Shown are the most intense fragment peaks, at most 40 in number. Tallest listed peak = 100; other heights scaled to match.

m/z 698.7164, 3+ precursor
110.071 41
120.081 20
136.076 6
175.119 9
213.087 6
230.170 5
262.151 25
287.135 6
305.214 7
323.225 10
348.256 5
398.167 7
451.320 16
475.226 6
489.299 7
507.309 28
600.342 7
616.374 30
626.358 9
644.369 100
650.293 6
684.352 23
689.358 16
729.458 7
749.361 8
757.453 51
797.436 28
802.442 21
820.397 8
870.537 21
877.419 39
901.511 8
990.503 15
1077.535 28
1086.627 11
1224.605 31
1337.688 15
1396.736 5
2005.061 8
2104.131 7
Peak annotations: 175.12 [y1 +R], 262.15 [y2 +S], 650.29 [y5 +C(+57.02)LD], 749.36 [y6 +V], 820.40 [y7 +A], 877.42 [y8 +G], 990.50 [y9 +L], 1077.54 [y10 +S], 1224.61 [y11 +F], 1337.69 [y12 +L], 507.31 [b2 +(+304.21)-TT], 644.37 [b3 +H], 757.45 [b4 +L], 870.54 [b5 +L], 489.30 [b2-H2O], 626.36 [b3-H2O], 1086.63 [b7-H2O], 616.37 [a3], 729.46 [a4], 110.07 [Imm-H], 120.08 [Imm-F], 305.21 [cleaved tag]
Likeliest peptide: (+304.21)-TTHLLFSLGAVC(+57.02)LDSR
Est. probability: 99%
Bonds covered: 12 of 15; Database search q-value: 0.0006; From protein: Zinc finger ZZ-type and EF-hand domain containing 1 (Zzef1, D3ZG78); Position in protein: 2185-2200

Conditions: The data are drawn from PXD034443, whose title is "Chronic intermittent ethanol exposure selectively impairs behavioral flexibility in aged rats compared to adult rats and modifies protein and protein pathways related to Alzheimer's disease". Source species: Rattus norvegicus. Conditions of this sample: material: hippocampus; time: aged (70 weeks old at start); tmt mix: ethanol gavage and water gavage rats; fraction: 19. The digesting enzyme was trypsin. Mass spectrometer: Q Exactive HF.